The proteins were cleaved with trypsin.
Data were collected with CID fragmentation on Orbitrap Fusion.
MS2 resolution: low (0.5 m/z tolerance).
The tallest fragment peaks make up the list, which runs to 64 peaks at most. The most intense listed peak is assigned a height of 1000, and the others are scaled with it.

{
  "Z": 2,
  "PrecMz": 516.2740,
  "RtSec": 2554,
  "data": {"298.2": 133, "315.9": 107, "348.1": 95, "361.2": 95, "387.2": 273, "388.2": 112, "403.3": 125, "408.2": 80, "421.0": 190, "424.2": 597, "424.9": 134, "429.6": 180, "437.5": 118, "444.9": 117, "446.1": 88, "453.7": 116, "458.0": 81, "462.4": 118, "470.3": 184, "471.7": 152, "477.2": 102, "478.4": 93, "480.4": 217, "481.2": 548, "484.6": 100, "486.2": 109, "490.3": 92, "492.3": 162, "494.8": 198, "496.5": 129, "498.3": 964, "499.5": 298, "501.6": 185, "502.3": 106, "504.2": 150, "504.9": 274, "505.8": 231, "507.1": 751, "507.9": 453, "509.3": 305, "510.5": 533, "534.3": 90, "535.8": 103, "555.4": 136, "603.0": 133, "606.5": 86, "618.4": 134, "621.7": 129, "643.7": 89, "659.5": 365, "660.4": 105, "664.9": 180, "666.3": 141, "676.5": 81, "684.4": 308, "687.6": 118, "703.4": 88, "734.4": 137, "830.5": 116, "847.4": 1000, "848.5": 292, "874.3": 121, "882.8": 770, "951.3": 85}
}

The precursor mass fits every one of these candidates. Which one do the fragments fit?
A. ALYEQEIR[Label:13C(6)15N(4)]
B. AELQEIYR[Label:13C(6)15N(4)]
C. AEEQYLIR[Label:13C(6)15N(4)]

A.

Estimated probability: 99%
Annotation:
mz,ion
298.2,y2
348.1,b3
424.2,y6 2+
477.2,b4
481.2,y7 2+
507.1,p-H2O 2+
555.4,y4
684.4,y5
734.4,b6
830.5,b7-NH3 or y6-NH3
847.4,y6
848.5,y6 iso1